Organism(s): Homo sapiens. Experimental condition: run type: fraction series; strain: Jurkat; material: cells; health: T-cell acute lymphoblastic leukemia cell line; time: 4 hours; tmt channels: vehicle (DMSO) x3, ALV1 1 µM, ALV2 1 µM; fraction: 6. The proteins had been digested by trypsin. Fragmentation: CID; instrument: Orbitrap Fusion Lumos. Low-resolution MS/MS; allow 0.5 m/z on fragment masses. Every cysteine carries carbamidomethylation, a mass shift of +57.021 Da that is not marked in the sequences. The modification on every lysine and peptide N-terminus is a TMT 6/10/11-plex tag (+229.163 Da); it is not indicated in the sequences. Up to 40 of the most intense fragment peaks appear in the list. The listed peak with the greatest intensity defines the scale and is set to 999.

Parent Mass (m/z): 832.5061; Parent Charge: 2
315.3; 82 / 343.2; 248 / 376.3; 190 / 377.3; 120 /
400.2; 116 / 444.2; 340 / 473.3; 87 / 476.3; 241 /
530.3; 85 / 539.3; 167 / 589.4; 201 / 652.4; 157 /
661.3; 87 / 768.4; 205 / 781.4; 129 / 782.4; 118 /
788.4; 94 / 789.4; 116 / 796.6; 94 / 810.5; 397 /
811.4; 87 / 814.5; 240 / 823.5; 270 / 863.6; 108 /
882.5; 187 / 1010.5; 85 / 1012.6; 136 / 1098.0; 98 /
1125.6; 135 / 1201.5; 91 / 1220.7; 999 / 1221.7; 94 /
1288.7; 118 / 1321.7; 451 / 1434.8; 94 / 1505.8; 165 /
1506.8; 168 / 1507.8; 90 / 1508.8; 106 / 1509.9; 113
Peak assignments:
- 376.3: y(1) +K
- 539.3: y(2) +Y
- 652.4: y(3) +L
- 781.4: y(4) +E
- 882.5: y(5) +T
- 1010.5: y(6) +Q
- 1220.7: y(8) +PL
- 1321.7: y(9) +T
- 661.3: y(9)++
- 343.2: b(1) +L
- 444.2: b(2) +T
- 1012.6: b(7)
- 1125.6: b(8) +L
- 1288.7: b(9) +Y
- 315.3: a(1)
- 823.5: prec-H2O++
- 1221.7: y(8) 13C
Top hit: LTPLQTELYK
Confidence: almost certain, 99%
Mods: only the fixed ones | Calculated monoisotopic mass: 1662.9962 Da | Error: +0.9 ppm | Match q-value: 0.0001 | Source protein: DNA repair and recombination protein RAD54-like (RAD54L, Q92698) | Measured neutral mass: 1662.998 Da